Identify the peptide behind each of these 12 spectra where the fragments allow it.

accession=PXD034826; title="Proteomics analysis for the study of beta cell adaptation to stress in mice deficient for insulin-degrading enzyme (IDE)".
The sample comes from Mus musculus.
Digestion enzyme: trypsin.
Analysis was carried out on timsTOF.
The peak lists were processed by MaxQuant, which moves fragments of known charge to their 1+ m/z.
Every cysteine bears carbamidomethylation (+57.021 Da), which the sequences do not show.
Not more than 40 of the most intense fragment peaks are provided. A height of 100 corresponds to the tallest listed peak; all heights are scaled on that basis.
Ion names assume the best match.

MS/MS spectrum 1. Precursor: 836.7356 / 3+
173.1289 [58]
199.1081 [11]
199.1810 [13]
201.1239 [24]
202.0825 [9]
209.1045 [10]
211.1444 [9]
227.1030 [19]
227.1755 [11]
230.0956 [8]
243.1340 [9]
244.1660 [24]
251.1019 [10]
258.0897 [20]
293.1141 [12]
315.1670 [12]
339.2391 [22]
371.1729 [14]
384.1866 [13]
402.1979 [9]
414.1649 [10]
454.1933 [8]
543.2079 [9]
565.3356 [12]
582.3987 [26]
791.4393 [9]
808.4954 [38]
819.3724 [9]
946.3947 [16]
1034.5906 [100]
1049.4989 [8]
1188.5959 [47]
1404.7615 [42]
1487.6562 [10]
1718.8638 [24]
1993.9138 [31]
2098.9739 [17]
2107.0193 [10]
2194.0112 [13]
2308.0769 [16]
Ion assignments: 173.1289 = a2; 199.1081 = internal-PE-CO; 201.1239 = b2; 202.0825 = internal-NS; 211.1444 = internal-LP; 227.1030 = internal-PE; 230.0956 = internal-PC-CO; 244.1660 = y2; 258.0897 = internal-PC; 315.1670 = b3; 339.2391 = internal-PLK; 371.1729 = internal-PCL; 384.1866 = b4-H2O; 402.1979 = b4; 565.3356 = y10-H2O 2+; 582.3987 = y5; 808.4954 = y7; 1034.5906 = y9; 1404.7615 = y12; 1718.8638 = y15; 1993.9138 = y17; 2107.0193 = y18; 2308.0769 = y20
Peptide candidates:
1. SLNSLCDGPCPCLPEPEPLKPK | high
Theoretical neutral mass: 2507.1859 Da | Protein: Testican-1 (Spock1, Q62288)

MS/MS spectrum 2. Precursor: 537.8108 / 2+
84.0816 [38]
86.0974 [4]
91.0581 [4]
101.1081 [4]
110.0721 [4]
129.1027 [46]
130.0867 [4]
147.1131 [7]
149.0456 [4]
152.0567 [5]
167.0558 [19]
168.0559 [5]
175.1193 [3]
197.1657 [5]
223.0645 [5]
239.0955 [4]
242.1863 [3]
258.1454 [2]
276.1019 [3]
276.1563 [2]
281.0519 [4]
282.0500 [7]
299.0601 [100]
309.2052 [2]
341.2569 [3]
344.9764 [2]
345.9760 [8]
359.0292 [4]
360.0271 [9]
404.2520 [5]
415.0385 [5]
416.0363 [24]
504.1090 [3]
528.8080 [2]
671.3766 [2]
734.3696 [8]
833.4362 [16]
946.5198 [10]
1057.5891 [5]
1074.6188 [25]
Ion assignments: 84.0816 = immonium K-NH3; 86.0974 = immonium L/I; 101.1081 = a1; 129.1027 = y1-H2O; 130.0867 = y1-NH3; 147.1131 = y1; 242.1863 = b2; 258.1454 = y2-H2O; 276.1563 = y2; 341.2569 = b3; 404.2520 = y3; 528.8080 = precursor-H2O 2+; 671.3766 = b6; 734.3696 = y6; 833.4362 = y7; 946.5198 = y8; 1074.6188 = precursor
Peptide candidates:
1. KLVNTDKEK | very high
Theoretical neutral mass: 1073.6081 Da | Protein: SEC24 homolog D, COPII coat complex component (Sec24d, Q6NXL1)

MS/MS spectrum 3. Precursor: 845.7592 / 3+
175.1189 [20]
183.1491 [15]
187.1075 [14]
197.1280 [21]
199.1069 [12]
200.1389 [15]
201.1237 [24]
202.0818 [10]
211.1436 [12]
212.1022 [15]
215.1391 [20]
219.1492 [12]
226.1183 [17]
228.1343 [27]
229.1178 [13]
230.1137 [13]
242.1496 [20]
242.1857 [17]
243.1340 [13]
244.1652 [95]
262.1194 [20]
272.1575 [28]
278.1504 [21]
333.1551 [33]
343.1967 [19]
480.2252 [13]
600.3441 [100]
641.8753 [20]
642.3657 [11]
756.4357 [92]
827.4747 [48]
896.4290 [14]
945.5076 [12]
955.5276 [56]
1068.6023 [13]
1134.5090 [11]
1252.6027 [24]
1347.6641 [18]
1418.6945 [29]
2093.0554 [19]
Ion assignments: 175.1189 = y1; 219.1492 = a2; 226.1183 = internal-PGA; 228.1343 = internal-AGV; 600.3441 = y6; 756.4357 = y8; 827.4747 = y9; 955.5276 = y10; 1068.6023 = y11; 1134.5090 = b11
Peptide candidates:
1. VFSNGEGTDINFWIQAGVPGASLR | high
Theoretical neutral mass: 2534.2554 Da | Protein: Carboxypeptidase Q (Cpq, Q9WVJ3)

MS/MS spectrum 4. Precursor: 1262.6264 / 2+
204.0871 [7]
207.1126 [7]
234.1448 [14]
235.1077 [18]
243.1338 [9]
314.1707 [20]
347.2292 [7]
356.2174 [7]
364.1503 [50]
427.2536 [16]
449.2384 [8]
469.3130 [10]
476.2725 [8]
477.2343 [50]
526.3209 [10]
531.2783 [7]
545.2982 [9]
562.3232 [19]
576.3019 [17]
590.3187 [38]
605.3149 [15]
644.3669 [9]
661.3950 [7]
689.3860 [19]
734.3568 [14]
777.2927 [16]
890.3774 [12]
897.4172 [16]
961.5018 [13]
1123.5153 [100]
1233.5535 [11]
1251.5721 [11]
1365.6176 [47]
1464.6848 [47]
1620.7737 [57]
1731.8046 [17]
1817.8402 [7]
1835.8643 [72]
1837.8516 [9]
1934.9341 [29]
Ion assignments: 207.1126 = a2; 234.1448 = y2; 235.1077 = b2; 243.1338 = internal-EL; 314.1707 = internal-AEL; 347.2292 = y3; 356.2174 = internal-ELL; 364.1503 = b3; 427.2536 = internal-AELL; 449.2384 = a4; 476.2725 = y4; 477.2343 = b4; 562.3232 = a5; 590.3187 = b5; 605.3149 = y5; 661.3950 = a6; 689.3860 = b6; 734.3568 = y6; 777.2927 = internal-PEYEEE; 897.4172 = y7; 961.5018 = b9; 1123.5153 = y9; 1233.5535 = y10-H2O; 1251.5721 = y10; 1365.6176 = y11; 1464.6848 = y12; 1620.7737 = y14; 1731.8046 = y15-NH3; 1817.8402 = y16-H2O; 1835.8643 = y16; 1934.9341 = y17
Peptide candidates:
1. YAELLVSQGVVNQPEYEEEISK | very high
Theoretical neutral mass: 2523.2381 Da | Protein: 2-oxoglutarate dehydrogenase complex component E1 (Ogdh, Q60597)

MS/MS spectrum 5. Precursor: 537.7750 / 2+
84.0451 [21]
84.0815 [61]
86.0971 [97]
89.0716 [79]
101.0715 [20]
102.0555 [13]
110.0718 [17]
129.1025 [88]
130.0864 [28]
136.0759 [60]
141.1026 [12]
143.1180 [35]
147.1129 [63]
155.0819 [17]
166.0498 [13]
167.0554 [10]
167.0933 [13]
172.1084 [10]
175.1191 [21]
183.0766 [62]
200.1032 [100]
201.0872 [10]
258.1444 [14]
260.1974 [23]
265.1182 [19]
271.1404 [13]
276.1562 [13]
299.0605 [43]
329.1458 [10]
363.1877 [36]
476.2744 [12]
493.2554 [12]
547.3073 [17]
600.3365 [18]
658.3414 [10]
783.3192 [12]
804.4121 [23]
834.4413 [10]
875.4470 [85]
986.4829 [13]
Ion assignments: 84.0451 = immonium E-H2O; 84.0815 = immonium K-NH3; 86.0971 = immonium L/I; 101.0715 = immonium Q; 102.0555 = immonium E; 129.1025 = y1-H2O; 130.0864 = y1-NH3; 147.1129 = y1; 172.1084 = a2; 183.0766 = b2-NH3; 200.1032 = b2; 201.0872 = internal-AE; 258.1444 = y2-H2O; 271.1404 = b3; 276.1562 = y2; 329.1458 = internal-QAE; 363.1877 = y3; 476.2744 = y4; 493.2554 = y9-H2O 2+; 547.3073 = y5; 658.3414 = y6-NH3; 804.4121 = y7; 875.4470 = y8; 986.4829 = y9-NH3
Peptide candidates:
1. AQAEQALSEK | very high
Theoretical neutral mass: 1073.5353 Da | Protein: Melanoma inhibitory activity protein 2 (Mia2, Q91ZV0)

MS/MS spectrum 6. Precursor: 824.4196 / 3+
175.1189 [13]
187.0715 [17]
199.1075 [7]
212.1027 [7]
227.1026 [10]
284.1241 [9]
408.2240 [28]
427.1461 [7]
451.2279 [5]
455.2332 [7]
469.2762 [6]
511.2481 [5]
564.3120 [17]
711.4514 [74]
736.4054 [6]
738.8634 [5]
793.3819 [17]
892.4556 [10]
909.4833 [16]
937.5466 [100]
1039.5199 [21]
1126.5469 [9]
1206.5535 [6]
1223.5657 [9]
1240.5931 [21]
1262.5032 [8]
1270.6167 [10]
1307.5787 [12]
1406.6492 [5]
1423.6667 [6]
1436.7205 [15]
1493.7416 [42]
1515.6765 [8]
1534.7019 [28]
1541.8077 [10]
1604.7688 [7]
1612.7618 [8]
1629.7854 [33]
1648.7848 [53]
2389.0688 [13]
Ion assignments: 175.1189 = y1; 284.1241 = internal-PAD; 427.1461 = b4; 469.2762 = y9 2+; 511.2481 = internal-PADVQ; 711.4514 = y7; 937.5466 = y9; 1307.5787 = b12; 1406.6492 = b13; 1534.7019 = b14
Peptide candidates:
1. [Gln->pyro-Glu]-QEGEEDKPKPADVQPEPGVAVLR | high
Theoretical neutral mass: 2470.2340 Da | Protein: Solute carrier family 38 member 10 (Slc38a10, Q5I012)

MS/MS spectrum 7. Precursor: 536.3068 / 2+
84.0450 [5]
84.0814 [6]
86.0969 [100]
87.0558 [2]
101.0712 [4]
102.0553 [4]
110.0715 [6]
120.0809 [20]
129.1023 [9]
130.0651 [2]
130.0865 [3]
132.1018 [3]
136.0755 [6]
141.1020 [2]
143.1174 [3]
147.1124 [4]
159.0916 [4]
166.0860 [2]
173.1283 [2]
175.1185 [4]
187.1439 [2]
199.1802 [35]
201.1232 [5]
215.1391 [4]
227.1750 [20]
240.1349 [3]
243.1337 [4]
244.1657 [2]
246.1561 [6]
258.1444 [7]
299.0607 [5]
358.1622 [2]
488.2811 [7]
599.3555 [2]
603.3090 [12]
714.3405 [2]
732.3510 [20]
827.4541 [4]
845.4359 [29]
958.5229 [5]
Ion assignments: 84.0450 = immonium E-H2O; 86.0969 = immonium L/I; 102.0553 = immonium E; 175.1185 = y1; 199.1802 = a2; 215.1391 = internal-IE-CO; 227.1750 = b2; 243.1337 = internal-IE; 246.1561 = y2; 358.1622 = y6-NH3 2+; 488.2811 = y4; 603.3090 = y5; 714.3405 = y6-H2O; 732.3510 = y6; 845.4359 = y7; 958.5229 = y8
Peptide candidates:
1. LLIEDLEAR | very high
Theoretical neutral mass: 1070.5972 Da | Protein: NADH dehydrogenase [ubiquinone] 1 alpha subcomplex subunit 13 (Ndufa13, Q9ERS2)

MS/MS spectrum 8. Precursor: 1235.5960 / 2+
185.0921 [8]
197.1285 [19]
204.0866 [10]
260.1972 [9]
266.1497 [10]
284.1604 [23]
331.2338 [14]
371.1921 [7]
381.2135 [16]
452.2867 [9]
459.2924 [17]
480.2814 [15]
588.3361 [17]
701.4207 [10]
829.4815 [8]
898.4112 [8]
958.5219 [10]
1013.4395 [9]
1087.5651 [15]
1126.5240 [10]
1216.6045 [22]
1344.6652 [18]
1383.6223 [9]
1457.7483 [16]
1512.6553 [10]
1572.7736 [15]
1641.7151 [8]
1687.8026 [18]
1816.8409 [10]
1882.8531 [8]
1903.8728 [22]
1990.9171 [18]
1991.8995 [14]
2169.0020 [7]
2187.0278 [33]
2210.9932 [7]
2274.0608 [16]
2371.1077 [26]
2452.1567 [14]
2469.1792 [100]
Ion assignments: 185.0921 = internal-PS; 197.1285 = b2; 260.1972 = y2; 266.1497 = b3-H2O; 284.1604 = b3; 331.2338 = y3; 371.1921 = internal-LQE; 381.2135 = b4; 452.2867 = a5; 459.2924 = y4; 480.2814 = b5; 588.3361 = y5; 701.4207 = y6; 829.4815 = y7; 898.4112 = b9; 958.5219 = y8; 1013.4395 = b10; 1087.5651 = y9; 1126.5240 = b11; 1216.6045 = y10; 1344.6652 = y11; 1383.6223 = b13; 1457.7483 = y12; 1512.6553 = b14; 1572.7736 = y13; 1641.7151 = b15; 1687.8026 = y14; 1816.8409 = y15; 1882.8531 = b17; 1903.8728 = y16; 1990.9171 = y17; 2169.0020 = y19-H2O; 2187.0278 = y19; 2210.9932 = b20; 2274.0608 = y20; 2371.1077 = y21
Peptide candidates:
1. VPSPVSSEDDLQEEEQLEQAIK | very high
Theoretical neutral mass: 2469.1759 Da | Protein: Secretogranin-2 (Scg2, Q03517)

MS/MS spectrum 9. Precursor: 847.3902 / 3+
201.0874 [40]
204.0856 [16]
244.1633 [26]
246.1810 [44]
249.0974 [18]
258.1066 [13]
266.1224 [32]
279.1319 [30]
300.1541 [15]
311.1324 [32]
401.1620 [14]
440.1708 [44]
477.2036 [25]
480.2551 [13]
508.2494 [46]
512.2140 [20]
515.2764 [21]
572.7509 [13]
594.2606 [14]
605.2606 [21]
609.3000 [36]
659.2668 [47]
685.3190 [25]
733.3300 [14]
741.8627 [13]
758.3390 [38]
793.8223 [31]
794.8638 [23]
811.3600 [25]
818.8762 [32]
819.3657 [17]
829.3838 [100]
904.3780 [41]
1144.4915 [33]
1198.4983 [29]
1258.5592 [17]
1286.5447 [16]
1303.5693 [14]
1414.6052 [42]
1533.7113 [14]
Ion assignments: 246.1810 = y2; 249.0974 = b2-NH3; 266.1224 = b2; 515.2764 = y5; 572.7509 = y11 2+; 733.3300 = y14-NH3 2+; 741.8627 = y14 2+; 758.3390 = b14-H2O 2+; 818.8762 = y16 2+; 829.3838 = y9-H2O; 904.3780 = b8; 1144.4915 = y11; 1533.7113 = b14
Peptide candidates:
1. HQEETAHAPGQPLHCSTGSPGDVK | high
Theoretical neutral mass: 2539.1510 Da

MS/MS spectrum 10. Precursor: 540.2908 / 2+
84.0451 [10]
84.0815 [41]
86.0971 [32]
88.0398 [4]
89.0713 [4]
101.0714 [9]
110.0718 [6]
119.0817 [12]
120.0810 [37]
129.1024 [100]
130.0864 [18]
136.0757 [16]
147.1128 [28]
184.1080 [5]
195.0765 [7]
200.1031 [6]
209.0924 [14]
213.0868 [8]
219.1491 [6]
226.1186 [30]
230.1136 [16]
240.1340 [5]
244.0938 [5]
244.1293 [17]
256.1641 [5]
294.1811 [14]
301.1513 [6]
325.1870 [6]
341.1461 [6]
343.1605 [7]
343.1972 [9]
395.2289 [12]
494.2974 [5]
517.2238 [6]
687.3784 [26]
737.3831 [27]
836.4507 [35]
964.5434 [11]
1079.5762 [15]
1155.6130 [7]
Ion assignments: 84.0451 = immonium E-H2O; 84.0815 = immonium K-NH3; 88.0398 = a1; 120.0810 = immonium F; 129.1024 = y1-H2O; 130.0864 = y1-NH3; 147.1128 = y1; 226.1186 = b2-H2O; 244.0938 = internal-NE; 244.1293 = b2; 294.1811 = y2; 325.1870 = b3-H2O; 343.1605 = internal-VNE; 343.1972 = b3; 395.2289 = y3; 494.2974 = y4; 737.3831 = y6; 836.4507 = y7; 964.5434 = y8; 1079.5762 = precursor
Peptide candidates:
1. DKVNEVTFK | very high
Theoretical neutral mass: 1078.5659 Da | Protein: Transmembrane emp24 domain-containing protein 11 (Tmed11, Q9D2R4)

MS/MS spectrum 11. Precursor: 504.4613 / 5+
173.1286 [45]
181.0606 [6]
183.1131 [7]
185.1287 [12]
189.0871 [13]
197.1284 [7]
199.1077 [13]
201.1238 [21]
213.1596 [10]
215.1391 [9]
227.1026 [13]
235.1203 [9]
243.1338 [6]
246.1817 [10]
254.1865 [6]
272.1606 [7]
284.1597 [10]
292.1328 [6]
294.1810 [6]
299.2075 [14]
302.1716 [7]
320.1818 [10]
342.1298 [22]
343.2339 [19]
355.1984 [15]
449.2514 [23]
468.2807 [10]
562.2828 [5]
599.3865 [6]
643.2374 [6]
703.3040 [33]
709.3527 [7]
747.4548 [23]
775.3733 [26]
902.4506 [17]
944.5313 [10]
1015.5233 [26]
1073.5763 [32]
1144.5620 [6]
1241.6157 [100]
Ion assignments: 246.1817 = y2; 342.1298 = internal-PED; 343.2339 = y3; 562.2828 = y14 3+; 599.3865 = y5; 643.2374 = internal-PEDWD; 1015.5233 = y8; 1144.5620 = y9; 1241.6157 = y10
Peptide candidates:
1. IK[GG]PHLMSQEVPEDWDKQPVK | high
Theoretical neutral mass: 2517.2686 Da | Protein: Protein disulfide-isomerase (P4hb, P09103)

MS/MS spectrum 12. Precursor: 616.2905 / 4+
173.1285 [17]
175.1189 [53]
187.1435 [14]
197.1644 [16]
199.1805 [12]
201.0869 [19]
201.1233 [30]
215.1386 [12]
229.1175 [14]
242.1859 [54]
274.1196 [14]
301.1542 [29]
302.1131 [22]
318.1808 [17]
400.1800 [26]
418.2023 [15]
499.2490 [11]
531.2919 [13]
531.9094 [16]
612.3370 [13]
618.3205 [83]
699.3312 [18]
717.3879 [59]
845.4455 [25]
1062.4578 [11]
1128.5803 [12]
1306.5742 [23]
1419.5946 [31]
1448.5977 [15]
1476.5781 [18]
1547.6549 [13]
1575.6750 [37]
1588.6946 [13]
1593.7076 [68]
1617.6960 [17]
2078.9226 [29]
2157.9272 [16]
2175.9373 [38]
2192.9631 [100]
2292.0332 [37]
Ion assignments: -
Peptide candidates: unidentified